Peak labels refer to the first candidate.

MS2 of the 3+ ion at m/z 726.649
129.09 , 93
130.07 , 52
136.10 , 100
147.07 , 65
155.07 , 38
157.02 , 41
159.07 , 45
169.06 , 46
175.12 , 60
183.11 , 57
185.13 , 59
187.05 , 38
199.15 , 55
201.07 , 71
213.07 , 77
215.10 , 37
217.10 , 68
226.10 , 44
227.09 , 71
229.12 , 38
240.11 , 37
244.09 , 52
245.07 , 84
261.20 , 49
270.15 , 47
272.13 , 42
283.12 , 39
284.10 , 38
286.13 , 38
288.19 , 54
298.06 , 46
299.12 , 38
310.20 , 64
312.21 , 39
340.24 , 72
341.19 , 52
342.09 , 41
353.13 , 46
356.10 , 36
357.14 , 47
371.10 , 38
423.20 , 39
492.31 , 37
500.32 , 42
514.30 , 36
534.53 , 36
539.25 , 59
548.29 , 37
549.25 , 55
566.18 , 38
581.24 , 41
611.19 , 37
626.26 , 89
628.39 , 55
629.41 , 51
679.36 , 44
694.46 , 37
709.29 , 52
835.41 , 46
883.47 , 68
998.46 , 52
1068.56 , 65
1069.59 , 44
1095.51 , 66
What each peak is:
147.07: y1+ +K
261.20: y2+ +N
539.25: y4+ +YD
626.26: y5+ +S
883.47: y8+ +GTV
998.46: y9+ +D
1095.51: y10+ +P
548.29: y10++
159.07: b2+ +AS
566.18: b5+ +T(ph)PE
679.36: b6+ +I
129.09: y1-H2O+
694.46: parent-H3PO4+++
136.10: Y immonium
Top hit: AST(ph)PEIMATTPDGTVSYDNK (90%); or AS(ph)TPEIMATTPDGTVSYDNK (5%)
Too few site-determining ions to place the modification firmly.
Mods: phosphorylation on T3
Explained intensity: 26%
Backbone bonds with an ion: 10 of 19
Protein: Protein furry homolog (Fry, E9Q8I9)
Position in protein: 938-957
Species: Mus musculus
Observed mass: 2176.925 Da
Order taken from the database: A1-S2, T3-E5, M7-T10, G13-V15, Y17-D18

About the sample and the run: Sample source (organism): Mus musculus. Instrument = Orbitrap Fusion Lumos. Fragment m/z values are accurate only to about 0.5.